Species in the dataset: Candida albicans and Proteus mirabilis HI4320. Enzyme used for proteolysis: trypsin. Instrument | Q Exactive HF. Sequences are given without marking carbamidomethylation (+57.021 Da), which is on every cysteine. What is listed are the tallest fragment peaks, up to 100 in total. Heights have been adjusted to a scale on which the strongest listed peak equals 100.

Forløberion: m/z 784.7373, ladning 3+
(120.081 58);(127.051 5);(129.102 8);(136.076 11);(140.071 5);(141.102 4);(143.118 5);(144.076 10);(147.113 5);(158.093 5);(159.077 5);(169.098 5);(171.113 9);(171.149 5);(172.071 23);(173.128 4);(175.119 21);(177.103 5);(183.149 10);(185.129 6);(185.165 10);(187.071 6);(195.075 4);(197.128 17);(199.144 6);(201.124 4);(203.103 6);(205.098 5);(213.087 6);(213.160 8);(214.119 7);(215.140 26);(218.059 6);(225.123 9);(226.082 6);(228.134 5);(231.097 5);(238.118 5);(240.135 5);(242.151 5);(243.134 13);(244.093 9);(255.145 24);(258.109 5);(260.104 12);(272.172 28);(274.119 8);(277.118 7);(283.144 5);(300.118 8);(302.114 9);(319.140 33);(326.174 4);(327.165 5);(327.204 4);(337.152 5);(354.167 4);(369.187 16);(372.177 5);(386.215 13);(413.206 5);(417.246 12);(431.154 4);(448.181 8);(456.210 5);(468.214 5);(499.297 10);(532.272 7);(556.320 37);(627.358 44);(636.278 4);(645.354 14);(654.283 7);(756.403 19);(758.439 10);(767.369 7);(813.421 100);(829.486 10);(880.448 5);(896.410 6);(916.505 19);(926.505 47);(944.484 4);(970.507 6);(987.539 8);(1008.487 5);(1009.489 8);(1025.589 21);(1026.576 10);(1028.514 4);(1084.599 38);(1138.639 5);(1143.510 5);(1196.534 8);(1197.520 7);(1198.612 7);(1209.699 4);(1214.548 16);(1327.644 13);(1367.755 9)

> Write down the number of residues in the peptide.
Number of residues: 23.

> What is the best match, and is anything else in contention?
NGFELDATHGTAIVLGEAGINPR [99%]

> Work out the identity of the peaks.
120.08 imm F, 143.12 int. LG-CO, 144.08 a2, 158.09 y1-NH3, 159.08 int. GT, 171.11 int. LG, 172.07 b2, 175.12 y1, 177.10 int. GF-CO, 185.13 int. AI, 185.17 int. IV-CO, 187.07 int. DA, 205.10 int. GF, 213.16 int. IV, 215.14 int. EL-CO, 225.12 int. EL-H2O, 228.13 int. IN, 242.15 int. AGI, 243.13 int. EL, 255.15 y2-NH3, 258.11 int. GEA, 272.17 y2, 277.12 int. FE, 302.11 b3-NH3, 319.14 b3, 369.19 y3-NH3, 386.22 y3, 431.15 b4-NH3, 448.18 b4, 499.30 y4, 556.32 y5, 627.36 y6, 756.40 y7, 813.42 y8, 926.51 y9, 944.48 y19-NH3^2, 1025.59 y10, 1143.51 b11, 1196.53 b12-H2O, 1197.52 b12-NH3, 1209.70 y12, 1214.55 b12, 1327.64 b13, 1367.76 y14

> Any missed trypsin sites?
There are none.

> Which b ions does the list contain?
b2, b3, b4, b11, b12 and b13.

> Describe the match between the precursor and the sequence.
The calculated m/z equals 784.7363; accordingly, the error equals +1.3 ppm.

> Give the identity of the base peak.
That's y8 at m/z 813.421, in other words the last 8 residues (GEAGINPR), charge 1+.